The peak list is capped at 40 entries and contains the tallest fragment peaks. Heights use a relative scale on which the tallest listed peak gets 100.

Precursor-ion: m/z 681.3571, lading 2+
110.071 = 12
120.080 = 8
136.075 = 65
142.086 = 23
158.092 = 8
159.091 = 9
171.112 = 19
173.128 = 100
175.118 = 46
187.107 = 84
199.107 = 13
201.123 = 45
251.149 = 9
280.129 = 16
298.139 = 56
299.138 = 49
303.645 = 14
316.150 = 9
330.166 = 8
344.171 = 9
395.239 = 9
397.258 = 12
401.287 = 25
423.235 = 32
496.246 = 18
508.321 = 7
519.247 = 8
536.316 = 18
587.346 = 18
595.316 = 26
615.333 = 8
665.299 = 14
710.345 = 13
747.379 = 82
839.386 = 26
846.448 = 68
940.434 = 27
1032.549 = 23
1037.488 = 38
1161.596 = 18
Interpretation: SLEK(cm)VC(cam)ADLIR
Confidence: 0.75
Lower-ranked matches: something else - 0.25
Measured neutral mass: 1360.700 Da
Labelled peaks: y1 = 175.12 | y3 = 401.29 | y5 = 587.35 | y6 = 747.38 | y7 = 846.45 | y8 = 1032.55 | y9 = 1161.60 | b2 = 201.12 | b3 = 330.17 | b5 = 615.33 | y1-NH3 = 158.09 | a2 = 173.13 | internal EK(cm)-H2O = 298.14 | internal EK(cm) = 316.15

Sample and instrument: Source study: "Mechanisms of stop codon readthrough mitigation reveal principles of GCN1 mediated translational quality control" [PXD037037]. The study's record names Caenorhabditis elegans and Homo sapiens. Digestion was done with trypsin. The peptide ions were fragmented by HCD; the mass spectrometer was Q Exactive HF.